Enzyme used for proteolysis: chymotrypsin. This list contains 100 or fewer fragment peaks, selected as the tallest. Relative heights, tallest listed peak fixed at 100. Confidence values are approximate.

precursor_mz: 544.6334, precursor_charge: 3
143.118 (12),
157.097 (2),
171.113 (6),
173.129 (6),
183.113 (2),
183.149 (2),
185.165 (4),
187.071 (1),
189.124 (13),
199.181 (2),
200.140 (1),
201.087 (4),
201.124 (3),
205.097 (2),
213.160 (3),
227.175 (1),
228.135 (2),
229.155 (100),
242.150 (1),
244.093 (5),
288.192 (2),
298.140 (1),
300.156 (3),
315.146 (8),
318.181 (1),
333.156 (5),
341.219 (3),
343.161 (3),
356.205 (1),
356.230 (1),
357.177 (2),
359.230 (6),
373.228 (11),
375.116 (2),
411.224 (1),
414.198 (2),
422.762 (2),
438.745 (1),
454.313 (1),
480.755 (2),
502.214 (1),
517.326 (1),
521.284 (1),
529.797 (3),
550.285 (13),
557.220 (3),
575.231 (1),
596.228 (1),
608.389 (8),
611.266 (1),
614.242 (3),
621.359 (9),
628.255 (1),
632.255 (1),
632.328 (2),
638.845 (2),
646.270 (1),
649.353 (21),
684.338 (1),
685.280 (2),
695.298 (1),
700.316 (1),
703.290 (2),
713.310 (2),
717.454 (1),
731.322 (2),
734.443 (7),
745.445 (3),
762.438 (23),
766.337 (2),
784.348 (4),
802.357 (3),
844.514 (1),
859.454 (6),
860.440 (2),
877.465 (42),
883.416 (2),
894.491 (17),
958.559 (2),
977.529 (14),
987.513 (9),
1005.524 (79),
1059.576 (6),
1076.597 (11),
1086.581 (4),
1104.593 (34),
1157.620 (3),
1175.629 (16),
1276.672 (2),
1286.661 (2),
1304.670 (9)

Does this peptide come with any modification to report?
No, there is none to report.

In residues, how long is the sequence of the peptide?
15 amino acid residues.

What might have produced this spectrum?
QARGHVIDQVAEVPL (prob. 0.99)

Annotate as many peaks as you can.
229.155 = y_2, 1005.524 = b_9, 877.465 = b_8, 1104.593 = b_10, 762.438 = b_7, 649.353 = b_6, 1175.629 = b_11, 977.529 = a_9, 550.285 = b_5, 143.118 = internal VA-CO, 1076.597 = a_10, 1304.670 = b_12, 987.513 = b_9-H2O, 621.359 = a_6, 734.443 = a_7, 859.454 = b_8-H2O, 171.113 = internal VA, 244.093 = internal DQ, 1086.581 = b_10-H2O, 201.087 = internal AE, 185.165 = internal VI-CO, 343.161 = internal DQV, 1157.620 = b_11-H2O, 300.156 = internal VAE, 213.160 = internal VI, 357.177 = internal IDQ, 228.135 = internal QV, 860.440 = b_8-NH3, 632.328 = b_6-NH3, 1276.672 = a_12, 414.198 = internal DQVA, 1286.661 = b_12-H2O, 638.845 = y_12^2, 356.205 = b_3, 200.140 = internal QV-CO

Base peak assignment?
m/z 229.155 is y_2: the last 2 residues (PL), charge 1+.

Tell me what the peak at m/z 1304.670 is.
At m/z 1304.670 the ion is b_12, which denotes the first 12 residues (QARGHVIDQVAE), charge 1+.